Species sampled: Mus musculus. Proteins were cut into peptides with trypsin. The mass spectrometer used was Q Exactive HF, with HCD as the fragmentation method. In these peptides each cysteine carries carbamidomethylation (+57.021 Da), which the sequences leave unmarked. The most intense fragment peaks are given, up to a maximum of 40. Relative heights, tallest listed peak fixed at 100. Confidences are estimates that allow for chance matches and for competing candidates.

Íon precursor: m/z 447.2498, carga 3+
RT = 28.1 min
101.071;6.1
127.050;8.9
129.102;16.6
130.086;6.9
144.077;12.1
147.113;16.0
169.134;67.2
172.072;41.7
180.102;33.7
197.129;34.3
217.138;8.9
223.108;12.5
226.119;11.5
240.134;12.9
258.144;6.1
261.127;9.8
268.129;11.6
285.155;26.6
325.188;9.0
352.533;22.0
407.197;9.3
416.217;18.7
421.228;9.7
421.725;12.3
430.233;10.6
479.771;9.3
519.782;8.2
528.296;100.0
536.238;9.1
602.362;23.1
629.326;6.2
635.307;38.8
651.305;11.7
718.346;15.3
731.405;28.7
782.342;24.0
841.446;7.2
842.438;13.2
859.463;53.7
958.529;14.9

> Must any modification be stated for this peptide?
No, none to report.

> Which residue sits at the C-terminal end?
Residue: lysine (K).

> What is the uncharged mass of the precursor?
Using (m/z − 1.00728) × 3, the mass is 1338.728 Da.

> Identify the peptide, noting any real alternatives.
NGLPVQEGERLK, confident

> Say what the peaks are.
147.113 is y(1) +K, 602.362 is y(5), 731.405 is y(6) +E, 859.463 is y(7) +Q, 430.233 is y(7)^2, 958.529 is y(8) +V, 479.771 is y(8)^2, 528.296 is y(9)^2 +P, 352.533 is y(9)^3, 172.072 is b(2) +NG, 285.155 is b(3) +L, 129.102 is y(1)-H2O, 130.086 is y(1)-NH3, 841.446 is y(7)-H2O, 842.438 is y(7)-NH3, 421.228 is y(7)-H2O^2, 421.725 is y(7)-NH3^2, 519.782 is y(9)-NH3^2, 268.129 is b(3)-NH3, 144.077 is a(2), 169.134 is internal PV-CO, 197.129 is internal PV, 325.188 is internal PVQ, 101.071 is imm Q
Probably mixed in: LM(ox)VEMEK/2 at m/z 448.22, with 261.127 is b(2), 407.197 is y(3), 536.238 is y(4), 635.307 is y(5), 782.342 is y(6)